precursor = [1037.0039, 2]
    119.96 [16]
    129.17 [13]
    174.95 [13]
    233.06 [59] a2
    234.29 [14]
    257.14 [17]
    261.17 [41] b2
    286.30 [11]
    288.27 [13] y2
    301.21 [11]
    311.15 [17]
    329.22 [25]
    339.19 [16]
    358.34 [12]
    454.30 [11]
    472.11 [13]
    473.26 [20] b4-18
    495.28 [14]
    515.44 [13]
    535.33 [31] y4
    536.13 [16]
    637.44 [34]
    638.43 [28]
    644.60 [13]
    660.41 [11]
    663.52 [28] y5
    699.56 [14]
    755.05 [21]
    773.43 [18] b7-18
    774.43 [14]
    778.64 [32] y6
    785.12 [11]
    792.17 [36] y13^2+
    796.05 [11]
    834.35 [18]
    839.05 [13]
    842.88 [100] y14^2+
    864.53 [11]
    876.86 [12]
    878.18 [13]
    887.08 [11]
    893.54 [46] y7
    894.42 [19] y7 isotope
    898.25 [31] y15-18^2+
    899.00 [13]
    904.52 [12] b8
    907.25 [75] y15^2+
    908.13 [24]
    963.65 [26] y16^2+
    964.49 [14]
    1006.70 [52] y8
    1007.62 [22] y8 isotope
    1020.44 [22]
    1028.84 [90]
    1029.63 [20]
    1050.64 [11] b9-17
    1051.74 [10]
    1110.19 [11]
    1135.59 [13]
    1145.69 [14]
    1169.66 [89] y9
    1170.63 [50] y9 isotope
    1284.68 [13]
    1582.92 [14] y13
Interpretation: FLETGENLYIDDKSC[+57.0215]LR
Assignment confidence: firm
Molecular formula: C90H141N23O31S | Calculated mass: 2071.9885 Da | Error: +2.3 ppm | Explained intensity: 54% | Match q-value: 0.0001 | Neutral mass: 2071.993 Da | Order not fixed by the main ion series: G5-L8, S14-C15, L16-R17

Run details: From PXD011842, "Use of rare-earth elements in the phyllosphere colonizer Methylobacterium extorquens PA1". Sample species: Methylorubrum extorquens PA1. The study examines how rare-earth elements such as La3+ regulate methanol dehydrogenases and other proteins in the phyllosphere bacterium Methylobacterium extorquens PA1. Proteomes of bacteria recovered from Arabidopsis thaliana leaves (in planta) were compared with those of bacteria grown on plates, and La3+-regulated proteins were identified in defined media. Sample conditions: strain: PA1; material: bacterial cells. The sample was digested using trypsin. The peptide ions were fragmented by HCD; the mass spectrometer was Orbitrap Fusion. Expect fragment mass errors of up to 0.5 m/z.